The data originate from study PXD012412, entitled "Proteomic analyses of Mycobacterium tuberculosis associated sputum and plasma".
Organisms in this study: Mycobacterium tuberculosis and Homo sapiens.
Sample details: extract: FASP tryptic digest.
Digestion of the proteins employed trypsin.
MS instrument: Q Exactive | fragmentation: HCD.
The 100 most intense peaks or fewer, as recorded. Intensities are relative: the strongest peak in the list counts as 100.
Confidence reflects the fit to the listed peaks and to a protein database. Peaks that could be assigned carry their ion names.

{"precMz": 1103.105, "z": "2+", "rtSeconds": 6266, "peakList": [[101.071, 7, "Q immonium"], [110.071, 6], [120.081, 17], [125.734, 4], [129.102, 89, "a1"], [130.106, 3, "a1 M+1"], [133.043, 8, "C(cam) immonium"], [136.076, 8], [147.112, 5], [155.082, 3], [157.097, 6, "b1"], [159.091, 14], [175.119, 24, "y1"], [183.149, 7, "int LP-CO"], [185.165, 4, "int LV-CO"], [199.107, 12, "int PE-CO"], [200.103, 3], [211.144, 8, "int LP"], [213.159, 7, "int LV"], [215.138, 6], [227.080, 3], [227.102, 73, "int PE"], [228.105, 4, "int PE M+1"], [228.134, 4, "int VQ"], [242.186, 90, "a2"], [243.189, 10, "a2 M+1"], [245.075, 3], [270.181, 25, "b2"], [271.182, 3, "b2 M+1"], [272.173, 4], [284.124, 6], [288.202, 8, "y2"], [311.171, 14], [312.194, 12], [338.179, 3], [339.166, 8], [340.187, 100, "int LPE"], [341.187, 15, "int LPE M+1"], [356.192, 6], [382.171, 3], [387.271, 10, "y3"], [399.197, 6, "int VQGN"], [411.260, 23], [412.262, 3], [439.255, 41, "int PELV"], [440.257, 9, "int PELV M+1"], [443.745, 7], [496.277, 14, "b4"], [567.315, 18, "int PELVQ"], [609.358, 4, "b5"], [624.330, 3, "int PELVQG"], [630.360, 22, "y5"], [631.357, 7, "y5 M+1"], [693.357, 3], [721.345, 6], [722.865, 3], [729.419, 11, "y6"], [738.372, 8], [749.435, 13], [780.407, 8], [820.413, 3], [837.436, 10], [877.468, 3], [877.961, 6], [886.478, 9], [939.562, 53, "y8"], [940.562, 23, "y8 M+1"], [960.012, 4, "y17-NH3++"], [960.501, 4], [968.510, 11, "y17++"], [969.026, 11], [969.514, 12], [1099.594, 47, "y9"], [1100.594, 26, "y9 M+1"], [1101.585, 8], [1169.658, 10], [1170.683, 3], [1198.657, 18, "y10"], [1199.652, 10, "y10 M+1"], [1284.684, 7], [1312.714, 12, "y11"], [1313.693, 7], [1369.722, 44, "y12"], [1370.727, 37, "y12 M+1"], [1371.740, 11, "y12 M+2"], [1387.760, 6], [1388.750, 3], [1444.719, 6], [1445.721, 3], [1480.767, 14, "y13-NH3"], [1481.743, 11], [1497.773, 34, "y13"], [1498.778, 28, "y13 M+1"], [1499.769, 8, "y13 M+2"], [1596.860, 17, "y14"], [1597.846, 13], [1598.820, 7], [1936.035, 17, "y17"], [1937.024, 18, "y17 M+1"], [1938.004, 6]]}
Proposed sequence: (+57.02)-VLPELVQGNVC(+57.02)PLVNEVLR
Est. probability: 85%
Runners-up: none close
PTMs: carbamidomethylation on the N-terminus and carbamidomethylation on C11; Formula: C97H165N27O29S; Intensity explained: 76%; Cleavages seen: 15 of 18; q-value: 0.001; Source protein: BPI fold-containing family A member 1 (BPIFA1, Q9NP55); Protein's organism: Homo sapiens